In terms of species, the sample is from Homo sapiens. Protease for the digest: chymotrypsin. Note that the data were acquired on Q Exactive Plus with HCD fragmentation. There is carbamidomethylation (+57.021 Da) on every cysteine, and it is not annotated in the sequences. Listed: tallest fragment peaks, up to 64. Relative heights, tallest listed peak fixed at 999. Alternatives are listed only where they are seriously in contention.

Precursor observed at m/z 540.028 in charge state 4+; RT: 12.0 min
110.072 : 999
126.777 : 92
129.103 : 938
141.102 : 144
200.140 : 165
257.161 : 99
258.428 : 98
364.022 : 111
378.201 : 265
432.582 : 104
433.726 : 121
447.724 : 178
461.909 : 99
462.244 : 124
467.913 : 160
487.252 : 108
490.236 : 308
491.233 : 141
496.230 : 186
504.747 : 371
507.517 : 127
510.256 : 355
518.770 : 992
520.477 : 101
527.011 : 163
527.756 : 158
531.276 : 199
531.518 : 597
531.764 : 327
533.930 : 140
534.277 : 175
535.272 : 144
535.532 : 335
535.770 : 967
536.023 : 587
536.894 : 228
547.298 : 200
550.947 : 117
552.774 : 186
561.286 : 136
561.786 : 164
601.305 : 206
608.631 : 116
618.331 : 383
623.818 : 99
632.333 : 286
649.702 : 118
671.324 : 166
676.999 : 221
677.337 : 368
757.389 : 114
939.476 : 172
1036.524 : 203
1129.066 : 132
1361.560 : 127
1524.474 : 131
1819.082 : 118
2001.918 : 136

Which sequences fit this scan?
KGNIETNHNLPPSHKSRNN (prob. 0.99)

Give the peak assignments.
490.236 y4, 618.331 y5, 378.201 y6^2, 939.476 y8, 1036.524 y9, 518.770 y9^2, 632.333 y11^2, 676.999 y18^3, 757.389 b7, 447.724 b8^2, 504.747 b9^2, 561.286 b10^2, 601.305 y5-17, 510.256 y9-17^2, 623.818 y11-17^2, 496.230 b9-17^2, 552.774 b10-17^2, 535.532 precursor-18^4, 535.770 precursor-17^4, 462.244 internal HNLP, 547.298 internal PPSHK, 110.072 imm H, 536.023 precursor-17^4 13C, 561.786 b10^2 13C, 677.337 y18^3 13C

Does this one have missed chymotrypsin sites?
None present.

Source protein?
Isocitrate dehydrogenase [NAD] subunit gamma, mitochondrial (IDH3G, P51553), residues 115 to 133.